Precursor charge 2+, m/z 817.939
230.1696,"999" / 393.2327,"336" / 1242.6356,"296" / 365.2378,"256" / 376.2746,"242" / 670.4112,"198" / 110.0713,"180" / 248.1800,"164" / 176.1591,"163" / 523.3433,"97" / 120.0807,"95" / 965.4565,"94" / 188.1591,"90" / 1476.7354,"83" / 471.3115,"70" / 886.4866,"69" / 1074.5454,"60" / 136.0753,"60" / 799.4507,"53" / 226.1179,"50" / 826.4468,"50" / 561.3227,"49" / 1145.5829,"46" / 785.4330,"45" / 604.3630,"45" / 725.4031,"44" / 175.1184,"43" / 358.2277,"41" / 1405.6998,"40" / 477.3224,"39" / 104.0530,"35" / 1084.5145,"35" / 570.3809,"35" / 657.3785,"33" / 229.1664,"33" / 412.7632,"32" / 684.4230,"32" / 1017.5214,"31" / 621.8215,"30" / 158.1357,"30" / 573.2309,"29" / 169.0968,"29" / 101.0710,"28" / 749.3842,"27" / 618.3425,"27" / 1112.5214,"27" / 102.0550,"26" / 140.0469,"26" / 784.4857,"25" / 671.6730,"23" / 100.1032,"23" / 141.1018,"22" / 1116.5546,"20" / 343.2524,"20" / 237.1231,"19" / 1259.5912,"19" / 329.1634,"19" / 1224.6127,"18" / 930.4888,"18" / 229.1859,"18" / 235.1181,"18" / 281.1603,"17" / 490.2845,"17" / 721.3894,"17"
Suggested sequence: [TMT6plex]-YPAGMTDFFK[TMT6plex]
Conf.: high
Chemical formula: C72[13C]8H117N13[15N]2O19S
Calculated monoisotopic mass: 1633.8580 Da
Bonds covered: 9 of 9
Protein: Uncharacterized protein (NEMVEDRAFT_v1g206334, A7S3R2)
Location: 127-136
Taxon: Nematostella vectensis
Residues the ladder does not order: none
Marked peaks: M immonium at 104.0530, F immonium at 120.0807, Y immonium at 136.0753, internal PA-CO at 141.1018, internal PA at 169.0968, internal PAG at 226.1179, tag ion at 230.1696, a1 at 365.2378, y1 at 376.2746, b1 at 393.2327, b2 at 490.2845, y2 at 523.3433, b3 at 561.3227, internal PAGMTD at 573.2309, b4 at 618.3425, y9++ at 621.8215, y3 at 670.4112, a5 at 721.3894, b5 at 749.3842, y4 at 785.4330, y5 at 886.4866, b7 at 965.4565, y6 at 1017.5214, y7 at 1074.5454, b8 at 1112.5214, y8 at 1145.5829, y9 at 1242.6356, b9 at 1259.5912

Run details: Species: Nematostella vectensis. The sample: material: decellularized mesoglea (extracellular matrix). Digest: trypsin. The peptides were measured on Q Exactive.